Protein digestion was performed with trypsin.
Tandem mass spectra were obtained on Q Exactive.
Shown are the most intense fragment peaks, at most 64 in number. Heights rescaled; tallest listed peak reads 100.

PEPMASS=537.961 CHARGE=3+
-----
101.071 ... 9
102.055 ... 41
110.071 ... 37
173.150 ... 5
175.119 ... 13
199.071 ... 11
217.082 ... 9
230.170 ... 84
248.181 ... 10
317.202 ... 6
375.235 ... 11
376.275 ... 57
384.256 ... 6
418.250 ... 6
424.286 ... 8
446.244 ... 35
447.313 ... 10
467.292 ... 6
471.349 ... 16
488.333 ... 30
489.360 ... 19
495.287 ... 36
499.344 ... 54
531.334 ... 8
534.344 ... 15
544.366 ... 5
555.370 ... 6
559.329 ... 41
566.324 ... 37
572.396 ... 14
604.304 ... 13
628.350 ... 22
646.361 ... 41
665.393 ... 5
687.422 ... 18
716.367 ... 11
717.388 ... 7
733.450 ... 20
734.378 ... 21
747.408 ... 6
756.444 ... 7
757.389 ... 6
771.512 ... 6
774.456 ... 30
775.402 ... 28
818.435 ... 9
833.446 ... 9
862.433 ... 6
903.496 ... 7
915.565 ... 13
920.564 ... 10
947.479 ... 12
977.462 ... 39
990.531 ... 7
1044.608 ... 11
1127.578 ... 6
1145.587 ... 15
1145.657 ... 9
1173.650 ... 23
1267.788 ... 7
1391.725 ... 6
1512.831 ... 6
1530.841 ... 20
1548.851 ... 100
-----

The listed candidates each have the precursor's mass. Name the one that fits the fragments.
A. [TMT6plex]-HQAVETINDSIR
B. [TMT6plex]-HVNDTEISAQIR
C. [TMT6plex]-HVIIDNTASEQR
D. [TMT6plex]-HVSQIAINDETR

Answer: A
Count of matched b and y ions: 9 for A, 2 for B, 1 for C and 1 for D.

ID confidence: very high
Peak labels: {"230.170": "tag ion", "102.055": "imm E", "110.071": "imm H", "566.324": "b3", "495.287": "b2", "604.304": "y5", "175.119": "y1", "947.479": "y8", "375.235": "y3", "818.435": "y7", "101.071": "imm Q", "717.388": "y6", "467.292": "a2", "665.393": "b4"}